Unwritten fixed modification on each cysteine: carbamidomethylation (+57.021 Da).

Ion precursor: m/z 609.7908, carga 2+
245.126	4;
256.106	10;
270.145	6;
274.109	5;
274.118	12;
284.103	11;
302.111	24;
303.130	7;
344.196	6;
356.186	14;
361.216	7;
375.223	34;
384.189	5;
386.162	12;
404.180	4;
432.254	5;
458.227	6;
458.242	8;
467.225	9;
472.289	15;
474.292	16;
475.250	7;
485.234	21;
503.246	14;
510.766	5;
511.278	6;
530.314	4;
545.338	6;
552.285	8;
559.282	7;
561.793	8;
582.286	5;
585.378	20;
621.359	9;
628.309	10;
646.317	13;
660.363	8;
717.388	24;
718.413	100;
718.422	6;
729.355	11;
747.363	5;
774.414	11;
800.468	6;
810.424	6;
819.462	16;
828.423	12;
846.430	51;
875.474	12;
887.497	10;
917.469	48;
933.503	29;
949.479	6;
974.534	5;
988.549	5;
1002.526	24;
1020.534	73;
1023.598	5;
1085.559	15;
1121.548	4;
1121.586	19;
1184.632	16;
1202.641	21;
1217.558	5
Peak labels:
m/z 361.22: y3 +SVR
m/z 432.25: y4 +A
m/z 545.34: y5 +L
m/z 660.36: y6 +D
m/z 717.39: y7 +G
m/z 846.43: y8 +E
m/z 917.47: y9 +A
m/z 552.29: y10 2+ +W
m/z 302.11: b2 +DW
m/z 344.20: y3-NH3
m/z 828.42: y8-H2O
m/z 284.10: b2-H2O
m/z 274.12: a2
Putative peptide: DWAEGDLASVR (99%)
Molecular formula: C52H79N15O19 | Error: -0.5 ppm | Intensity explained: 24% | Backbone bonds with an ion: 8 of 10 | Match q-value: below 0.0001 | From protein: GumN superfamily protein (CCNA_03815, A0A0H3CEF6) | Protein positions: 238-248 | Precursor neutral mass: 1217.567 Da

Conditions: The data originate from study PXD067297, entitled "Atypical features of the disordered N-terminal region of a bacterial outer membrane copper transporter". Species sampled: Caulobacter vibrioides NA1000. Experimental condition: strain: NA1000; medium: PYE. Enzymatic digestion was performed using trypsin. Instrument: timsTOF Pro.